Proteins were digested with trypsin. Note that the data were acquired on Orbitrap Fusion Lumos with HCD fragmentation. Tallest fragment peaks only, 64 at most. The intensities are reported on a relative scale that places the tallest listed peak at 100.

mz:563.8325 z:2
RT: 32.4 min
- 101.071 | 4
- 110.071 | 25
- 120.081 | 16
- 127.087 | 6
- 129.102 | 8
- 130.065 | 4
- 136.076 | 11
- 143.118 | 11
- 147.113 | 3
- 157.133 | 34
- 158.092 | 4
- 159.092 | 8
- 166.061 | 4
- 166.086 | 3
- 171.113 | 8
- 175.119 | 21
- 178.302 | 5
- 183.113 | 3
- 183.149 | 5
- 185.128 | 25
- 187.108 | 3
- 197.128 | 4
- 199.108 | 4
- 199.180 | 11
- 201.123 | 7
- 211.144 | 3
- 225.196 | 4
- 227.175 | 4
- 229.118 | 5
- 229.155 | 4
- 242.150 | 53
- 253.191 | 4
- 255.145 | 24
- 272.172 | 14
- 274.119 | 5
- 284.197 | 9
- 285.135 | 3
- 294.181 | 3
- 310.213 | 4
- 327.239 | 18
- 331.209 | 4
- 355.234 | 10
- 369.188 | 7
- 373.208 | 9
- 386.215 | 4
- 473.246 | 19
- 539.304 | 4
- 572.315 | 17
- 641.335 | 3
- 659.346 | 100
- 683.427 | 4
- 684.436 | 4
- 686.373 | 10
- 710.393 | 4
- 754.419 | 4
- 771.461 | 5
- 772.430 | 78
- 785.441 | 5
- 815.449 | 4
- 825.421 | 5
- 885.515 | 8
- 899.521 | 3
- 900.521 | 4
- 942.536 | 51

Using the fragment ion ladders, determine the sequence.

Neutral mass 1125.650 Da (precursor m/z 563.8325, 2+).

The y series goes from the C-terminus, and its starting value is water plus a proton (19.018):
y1 175.119: +156.101 = R
y2 272.172: +97.053 = P
y3 386.215: +114.043 = N
y4 473.246: +87.031 = S
y5 572.315: +99.069 = V
y6 659.346: +87.031 = S
y7 772.430: +113.084 = L/I
y8 885.515: +113.085 = L/I
y9 942.536: +57.021 = G
Between the last y ion and the whole peptide (MH+): 184.12 = possibly A + L/I

b ladder (N-terminus first), start = proton (1.007):
b2 185.128: +184.121 = possibly A + L/I
b3 242.150: +57.022 = G
b4 355.234: +113.084 = L/I

That gives [184.121 Da]GLLSVSNPR; these steps do not settle the rest. L stands for leucine or isoleucine, which have the same mass.

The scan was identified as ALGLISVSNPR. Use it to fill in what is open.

AL accounts for the 184.121 gap (calc. 184.121).
The peptide's calculated mass is 1125.651 Da.

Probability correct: 99%
Identified fragments: 175.119 y1, 272.172 y2, 386.215 y3, 473.246 y4, 572.315 y5, 659.346 y6, 772.430 y7, 885.515 y8, 942.536 y9, 185.128 b2, 242.150 b3, 355.234 b4, 158.092 y1-NH3, 255.145 y2-NH3, 369.188 y3-NH3, 641.335 y6-H2O, 754.419 y7-H2O, 157.133 a2, 327.239 a4, 143.118 int LG-CO, 171.113 int LG, 183.113 int IS-H2O, 187.108 int SV, 199.180 int LI-CO, 201.123 int IS, 227.175 int LI, 284.197 int LGL